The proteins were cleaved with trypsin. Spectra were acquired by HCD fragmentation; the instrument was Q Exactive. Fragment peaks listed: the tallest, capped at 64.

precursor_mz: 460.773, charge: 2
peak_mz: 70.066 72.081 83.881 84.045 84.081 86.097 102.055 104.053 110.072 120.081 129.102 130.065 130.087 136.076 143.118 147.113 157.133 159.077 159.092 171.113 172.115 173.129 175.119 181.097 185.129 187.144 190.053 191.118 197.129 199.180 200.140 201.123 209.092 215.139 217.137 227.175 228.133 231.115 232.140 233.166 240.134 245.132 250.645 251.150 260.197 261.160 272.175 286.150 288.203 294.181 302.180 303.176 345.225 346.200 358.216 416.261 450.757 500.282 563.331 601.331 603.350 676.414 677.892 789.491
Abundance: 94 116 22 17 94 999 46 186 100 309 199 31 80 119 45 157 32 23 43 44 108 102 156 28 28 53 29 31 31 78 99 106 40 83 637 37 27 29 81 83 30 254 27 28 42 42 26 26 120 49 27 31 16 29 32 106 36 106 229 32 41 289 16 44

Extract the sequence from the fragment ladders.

Precursor (2+) at m/z 460.773: neutral mass 919.531 Da.

The y series goes from the C-terminus, and its starting value is water plus a proton (19.018):
y1 175.119: +156.101 = R
y2 303.176: +128.057 = Q
y3 416.261: +113.085 = L/I
y4 563.331: +147.070 = F
y5 676.414: +113.083 = L/I
y6 789.491: +113.077 = L/I
From the last y ion up to MH+: 131.05 = M

Stepping through the b ions from the N-terminus, beginning from a proton (1.007):
b2 245.132: +244.125 = possibly F + P, or L/I + M
b3 358.216: +113.084 = L/I

MLLFIQR is the matched peptide, and its calculated mass is 919.531 Da. Note that the steps do not separate L from I.

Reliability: confident
Annotation:
imm(Q-NH3)	84.045
imm(L/I)	86.097
imm(M)	104.053
imm(F)	120.081
y1	175.119
internal-LL-CO	199.180
a2	217.137
internal-LL	227.175
internal-LF-CO	233.166
b2	245.132
internal-LF	261.160
y2-NH3	286.150
y2	303.176
b3	358.216
y3	416.261
y4	563.331
y5	676.414
y6	789.491